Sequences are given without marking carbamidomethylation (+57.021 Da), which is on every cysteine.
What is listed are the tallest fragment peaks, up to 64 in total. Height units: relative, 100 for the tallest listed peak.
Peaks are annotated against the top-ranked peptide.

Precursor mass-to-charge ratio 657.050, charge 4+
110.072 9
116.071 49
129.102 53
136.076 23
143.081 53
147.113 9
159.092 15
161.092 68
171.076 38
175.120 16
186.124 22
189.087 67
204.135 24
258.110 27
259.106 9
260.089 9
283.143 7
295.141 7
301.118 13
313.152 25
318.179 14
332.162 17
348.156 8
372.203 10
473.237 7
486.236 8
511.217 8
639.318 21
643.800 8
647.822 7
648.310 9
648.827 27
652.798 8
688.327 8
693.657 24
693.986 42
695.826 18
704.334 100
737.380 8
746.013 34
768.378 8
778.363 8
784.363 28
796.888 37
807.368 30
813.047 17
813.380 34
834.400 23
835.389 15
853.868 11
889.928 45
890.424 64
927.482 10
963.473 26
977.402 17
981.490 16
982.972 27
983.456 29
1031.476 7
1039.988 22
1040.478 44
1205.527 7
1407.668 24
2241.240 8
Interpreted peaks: 147.113 y1 +K; 204.135 y2 +G; 318.179 y3 +N; 834.400 y8; 486.236 y9++ +H; 1407.668 y13; 704.334 y13++; 768.378 y14++ +K; 796.888 y15++ +G; 889.928 y16++ +W; 982.972 y18++ +GE; 746.013 y21+++ +GVN(deam); 813.047 y23+++ +SN; 189.087 b2 +ST; 1040.478 b20++; 693.986 b20+++; 129.102 y1-H2O; 186.124 y2-H2O; 695.826 y13-NH3++; 1031.476 y19-H2O++; 171.076 b2-H2O; 258.110 b3-H2O; 161.092 a2; 652.798 p-NH3++++; 259.106 int(SNG); 372.203 int(WGK); 110.072 imm H; 159.092 imm W; 813.380 y23+++ 13C; 890.424 y16++ 13C
Proposed peptide: STSNGVN(deam)GEWGKPPNQHSNSDINGK
Confidence: 0.50
Not ruled out: STSN(deam)GVNGEWGKPPNQHSNSDINGK (confidence 0.45)
Localization is not certain.
From protein: Trinucleotide repeat-containing gene 6C protein (TNRC6C, Q9HCJ0) | Residues: 544-568 | Protein's organism: Homo sapiens

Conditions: The specimen is from Homo sapiens. Proteins were digested with trypsin. Acquired with HCD fragmentation.